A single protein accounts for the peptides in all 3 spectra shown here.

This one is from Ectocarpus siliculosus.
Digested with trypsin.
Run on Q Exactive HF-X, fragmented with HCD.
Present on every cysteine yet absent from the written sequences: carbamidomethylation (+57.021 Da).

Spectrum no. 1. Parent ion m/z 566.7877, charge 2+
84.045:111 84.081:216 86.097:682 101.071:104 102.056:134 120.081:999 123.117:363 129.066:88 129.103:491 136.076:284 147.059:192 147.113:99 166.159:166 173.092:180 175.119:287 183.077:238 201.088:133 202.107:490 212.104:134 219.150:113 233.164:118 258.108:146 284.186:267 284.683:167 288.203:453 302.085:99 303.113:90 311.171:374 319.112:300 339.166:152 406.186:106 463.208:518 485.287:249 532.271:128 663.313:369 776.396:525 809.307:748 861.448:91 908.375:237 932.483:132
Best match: EAGVLMEDLR, probability 99%
Ions assigned: 84.045 Imm-E-H2O, 86.097 Imm-L/I, 102.056 a1, 173.092 a2, 175.119 y1, 183.077 b2-H2O, 201.088 b2, 258.108 b3, 288.203 y2, 339.166 b4-H2O, 532.271 y4, 663.313 y5, 776.396 y6, 932.483 y8

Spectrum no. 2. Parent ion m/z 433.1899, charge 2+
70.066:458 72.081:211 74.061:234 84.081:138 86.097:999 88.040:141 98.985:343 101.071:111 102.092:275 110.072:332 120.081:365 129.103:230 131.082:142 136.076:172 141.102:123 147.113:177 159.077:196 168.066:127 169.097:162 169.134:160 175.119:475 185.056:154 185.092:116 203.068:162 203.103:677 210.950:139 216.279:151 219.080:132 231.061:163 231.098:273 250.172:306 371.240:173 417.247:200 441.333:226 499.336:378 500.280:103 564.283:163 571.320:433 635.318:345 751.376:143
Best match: DDAM(ox)IER, probability 99%
Ions assigned: 86.097 Imm-L/I, 88.040 a1, 175.119 y1, 203.068 a2, 231.061 b2, 417.247 y3, 500.280 y4-CH4SO, 564.283 y4, 571.320 y5-CH4SO, 635.318 y5

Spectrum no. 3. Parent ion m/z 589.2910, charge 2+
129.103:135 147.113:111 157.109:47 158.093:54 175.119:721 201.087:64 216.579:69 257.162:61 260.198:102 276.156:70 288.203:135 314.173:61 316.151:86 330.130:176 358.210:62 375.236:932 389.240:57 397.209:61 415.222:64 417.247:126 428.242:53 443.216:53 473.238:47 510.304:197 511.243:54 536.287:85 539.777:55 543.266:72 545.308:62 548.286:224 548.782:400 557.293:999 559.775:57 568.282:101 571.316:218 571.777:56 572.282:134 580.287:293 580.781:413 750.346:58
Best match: RRDDAM(ox)IER, probability 99%
Ions assigned: 157.109 y1-H2O, 158.093 y1-NH3, 175.119 y1, 417.247 y3, 428.242 b3, 511.243 y8²⁺, 543.266 b4, 557.293 precursor-CH4SO²⁺, 580.287 precursor-H2O²⁺, 580.781 precursor-NH3²⁺, 750.346 y6

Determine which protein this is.
Cytochrome b-c1 complex subunit Rieske, mitochondrial (QCR, D7FK16).

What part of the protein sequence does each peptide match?
RRDDAMIER (155-163), DDAMIER (157-163), EAGVLMEDLR (164-173).

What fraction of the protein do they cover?
Covered residues: 19/251 (8%).